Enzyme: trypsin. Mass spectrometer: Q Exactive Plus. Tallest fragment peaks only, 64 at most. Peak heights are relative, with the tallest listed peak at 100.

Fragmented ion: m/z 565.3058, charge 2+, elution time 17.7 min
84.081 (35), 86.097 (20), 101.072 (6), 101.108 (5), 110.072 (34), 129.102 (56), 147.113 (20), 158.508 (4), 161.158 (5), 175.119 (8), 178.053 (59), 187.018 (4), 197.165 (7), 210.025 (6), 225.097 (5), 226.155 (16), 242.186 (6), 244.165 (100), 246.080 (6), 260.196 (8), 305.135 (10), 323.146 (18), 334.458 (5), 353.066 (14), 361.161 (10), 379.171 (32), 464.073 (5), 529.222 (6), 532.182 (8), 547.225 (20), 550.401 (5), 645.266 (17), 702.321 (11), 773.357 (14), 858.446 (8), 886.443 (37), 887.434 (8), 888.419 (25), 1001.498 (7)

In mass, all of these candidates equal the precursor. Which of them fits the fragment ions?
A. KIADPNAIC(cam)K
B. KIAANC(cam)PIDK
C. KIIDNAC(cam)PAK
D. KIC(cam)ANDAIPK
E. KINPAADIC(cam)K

D

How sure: 99%
Peak assignments:
ion	m/z
y2	244.17
y1-18	129.10
b8	886.44
Imm-K-17	84.08
y8	888.42
Imm-L/I	86.10
y1	147.11
y2-18	226.16
b7	773.36
b6	702.32
a8	858.45
y9	1001.50
b2	242.19
a1	101.11